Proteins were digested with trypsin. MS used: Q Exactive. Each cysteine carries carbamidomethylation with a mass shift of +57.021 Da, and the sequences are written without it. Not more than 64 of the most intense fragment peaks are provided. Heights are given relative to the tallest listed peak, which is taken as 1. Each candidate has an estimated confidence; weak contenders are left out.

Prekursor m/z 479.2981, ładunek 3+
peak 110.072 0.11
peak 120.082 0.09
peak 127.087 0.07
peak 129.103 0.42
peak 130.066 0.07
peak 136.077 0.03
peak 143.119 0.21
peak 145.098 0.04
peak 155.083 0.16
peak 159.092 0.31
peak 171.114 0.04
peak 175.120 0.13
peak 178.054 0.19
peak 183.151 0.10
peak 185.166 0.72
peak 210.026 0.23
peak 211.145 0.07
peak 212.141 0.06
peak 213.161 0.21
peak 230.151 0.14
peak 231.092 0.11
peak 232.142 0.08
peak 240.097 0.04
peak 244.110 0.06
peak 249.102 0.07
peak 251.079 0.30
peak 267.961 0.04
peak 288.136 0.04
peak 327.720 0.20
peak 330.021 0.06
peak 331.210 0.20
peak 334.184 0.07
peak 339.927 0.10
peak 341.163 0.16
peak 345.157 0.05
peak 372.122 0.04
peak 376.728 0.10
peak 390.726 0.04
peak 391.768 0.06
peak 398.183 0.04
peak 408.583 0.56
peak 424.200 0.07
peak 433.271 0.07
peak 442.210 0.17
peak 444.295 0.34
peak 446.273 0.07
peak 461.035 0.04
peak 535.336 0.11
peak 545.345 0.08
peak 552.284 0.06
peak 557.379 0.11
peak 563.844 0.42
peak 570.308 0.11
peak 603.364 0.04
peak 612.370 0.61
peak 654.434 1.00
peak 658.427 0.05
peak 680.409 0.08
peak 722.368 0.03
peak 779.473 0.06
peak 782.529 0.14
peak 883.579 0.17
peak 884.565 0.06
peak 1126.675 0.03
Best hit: LVPGWTKPIIVGR - very high
Modifications: none; Molecular formula: C69H114N18O15; Calculated monoisotopic mass: 1434.8711 Da; Share of listed intensity explained: 68%; Bonds covered: 11 of 12; Measured neutral mass: 1434.872 Da; Order taken from the database: L1-V2
Assigned peaks:
peak 110.072 0.11 "?"
peak 120.082 0.09 "?"
peak 127.087 0.07 "PG-CO internal"
peak 129.103 0.42 "?"
peak 130.066 0.07 "?"
peak 136.077 0.03 "?"
peak 143.119 0.21 "?"
peak 145.098 0.04 "?"
peak 155.083 0.16 "PG internal"
peak 159.092 0.31 "Imm-W"
peak 171.114 0.04 "?"
peak 175.120 0.13 "y1"
peak 178.054 0.19 "?"
peak 183.151 0.10 "PI-CO internal"
peak 185.166 0.72 "a2"
peak 210.026 0.23 "?"
peak 211.145 0.07 "PI internal"
peak 212.141 0.06 "TK-H2O internal"
peak 213.161 0.21 "b2"
peak 230.151 0.14 "TK internal"
peak 231.092 0.11 "?"
peak 232.142 0.08 "y2"
peak 240.097 0.04 "?"
peak 244.110 0.06 "GW internal"
peak 249.102 0.07 "?"
peak 251.079 0.30 "?"
peak 267.961 0.04 "?"
peak 288.136 0.04 "WT internal"
peak 327.720 0.20 "y6++"
peak 330.021 0.06 "?"
peak 331.210 0.20 "y3"
peak 334.184 0.07 "?"
peak 339.927 0.10 "?"
peak 341.163 0.16 "PGW internal"
peak 345.157 0.05 "GWT internal"
peak 372.122 0.04 "?"
peak 376.728 0.10 "?"
peak 390.726 0.04 "?"
peak 391.768 0.06 "y7++"
peak 398.183 0.04 "?"
peak 408.583 0.56 "y11+++"
peak 424.200 0.07 "?"
peak 433.271 0.07 "?"
peak 442.210 0.17 "PGWT internal"
peak 444.295 0.34 "y4"
peak 446.273 0.07 "?"
peak 461.035 0.04 "?"
peak 535.336 0.11 "y9++"
peak 545.345 0.08 "?"
peak 552.284 0.06 "?"
peak 557.379 0.11 "y5"
peak 563.844 0.42 "y10++"
peak 570.308 0.11 "PGWTK internal"
peak 603.364 0.04 "y11-H2O++"
peak 612.370 0.61 "y11++"
peak 654.434 1.00 "y6"
peak 658.427 0.05 "?"
peak 680.409 0.08 "?"
peak 722.368 0.03 "?"
peak 779.473 0.06 "?"
peak 782.529 0.14 "y7"
peak 883.579 0.17 "y8"
peak 884.565 0.06 "?"
peak 1126.675 0.03 "y10"